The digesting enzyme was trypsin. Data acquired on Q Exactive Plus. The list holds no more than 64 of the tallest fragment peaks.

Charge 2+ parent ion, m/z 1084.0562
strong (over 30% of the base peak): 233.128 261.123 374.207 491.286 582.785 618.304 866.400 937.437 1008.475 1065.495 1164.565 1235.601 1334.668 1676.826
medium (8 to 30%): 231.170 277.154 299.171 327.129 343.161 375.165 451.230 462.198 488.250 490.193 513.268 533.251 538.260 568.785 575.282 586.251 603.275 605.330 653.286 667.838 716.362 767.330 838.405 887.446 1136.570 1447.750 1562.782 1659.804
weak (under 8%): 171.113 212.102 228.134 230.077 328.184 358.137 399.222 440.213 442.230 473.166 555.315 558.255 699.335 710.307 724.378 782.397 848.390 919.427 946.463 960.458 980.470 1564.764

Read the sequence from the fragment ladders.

Precursor m/z = 1084.0562, charge = 2+, neutral mass = 2166.098 Da.

y ladder, read from the C-terminal end, beginning with water plus a proton (19.018):
y2 231.170: +212.152 = maybe L/I + V; order not shown
y4 491.286: +260.116 = maybe L/I + M(+15.99), or P + Y; order not shown
y5 605.330: +114.044 = N
From: last y ion; to: whole peptide (MH+); difference: 1561.78 = a stretch that the mass alone does not identify

b-ion series, N-terminus onward, starting at 1.007 (a proton):
b? 451.230: +450.223 = a stretch that the mass alone does not identify
b? 538.260: +87.030 = S
b? 653.286: +115.026 = D
b? 710.307: +57.021 = G
b? 767.330: +57.023 = G
b? 866.400: +99.070 = V
b? 937.437: +71.037 = A
b? 1008.475: +71.038 = A
b? 1065.495: +57.020 = G
b? 1164.565: +99.070 = V
b? 1235.601: +71.036 = A
b? 1334.668: +99.067 = V
b? 1447.750: +113.082 = L/I
b? 1562.782: +115.032 = D
b? 1676.826: +114.044 = N

From these steps alone: [450.223]SDGGVAAGVAVLDN[260.116][212.152]. Read L as L or I.

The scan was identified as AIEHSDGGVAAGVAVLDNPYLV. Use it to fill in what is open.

AIEH weighs 450.223, for the gap of 450.223.
PY weighs 260.116, for the gap of 260.116.
LV weighs 212.152, for the gap of 212.152.
Its calculated mass is 2166.096 Da, and the precursor gives 2166.098.

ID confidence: secure, 99%
Fragment assignments:
171.113 int VA
212.102 int NP
228.134 int GVA
230.077 int DN
231.170 y2
233.128 int PY-CO
261.123 int PY
277.154 int YL
299.171 int GVAA
327.129 int DNP
328.184 int VLD
343.161 int LDN
374.207 int PYL
375.165 int NPY
399.222 int AVLD
440.213 int LDNP
442.230 int VLDN
451.230 b4
488.250 int NPYL
490.193 int DNPY
491.286 y4
533.251 b12(2+)
538.260 b5
582.785 b13(2+)
605.330 y5
618.304 b14(2+)
653.286 b6
667.838 b15(2+)
710.307 b7
724.378 b16(2+)
767.330 b8
838.405 a9
848.390 b9-H2O
866.400 b9
887.446 b19(2+)
919.427 b10-H2O
937.437 b10
960.458 b20-NH3(2+)
1008.475 b11
1065.495 b12
1136.570 a13
1164.565 b13
1235.601 b14
1334.668 b15
1447.750 b16
1562.782 b17
1659.804 b18-NH3
1676.826 b18